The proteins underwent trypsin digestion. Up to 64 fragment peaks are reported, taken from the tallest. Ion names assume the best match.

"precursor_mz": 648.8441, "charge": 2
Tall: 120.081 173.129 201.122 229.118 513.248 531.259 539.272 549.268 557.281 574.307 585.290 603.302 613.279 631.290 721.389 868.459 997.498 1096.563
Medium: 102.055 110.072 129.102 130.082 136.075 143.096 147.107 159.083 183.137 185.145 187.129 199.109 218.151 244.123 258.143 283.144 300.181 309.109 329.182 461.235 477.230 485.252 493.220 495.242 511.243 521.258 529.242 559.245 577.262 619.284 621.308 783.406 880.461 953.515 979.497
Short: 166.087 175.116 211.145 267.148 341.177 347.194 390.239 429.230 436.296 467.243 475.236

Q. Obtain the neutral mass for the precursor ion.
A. By the relation M = (m/z − 1.00728) × 2, M is 1295.674 Da.

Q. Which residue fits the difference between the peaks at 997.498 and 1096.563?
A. Gap of 99.065 observed, consistent with residue mass 99.068 for valine (V).

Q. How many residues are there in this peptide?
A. 11 residues.

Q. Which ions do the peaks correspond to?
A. 102.06 is imm. E, 120.08 is imm. F, 129.10 is y1-H2O, 173.13 is a2, 201.12 is b2, 218.15 is y2, 329.18 is y3-H2O, 347.19 is y3, 429.23 is b4, 461.24 is y4, 721.39 is y6, 868.46 is y7, 979.50 is y8-H2O, 997.50 is y8, 1096.56 is y9

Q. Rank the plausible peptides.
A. SIVEFFLNEAK (high)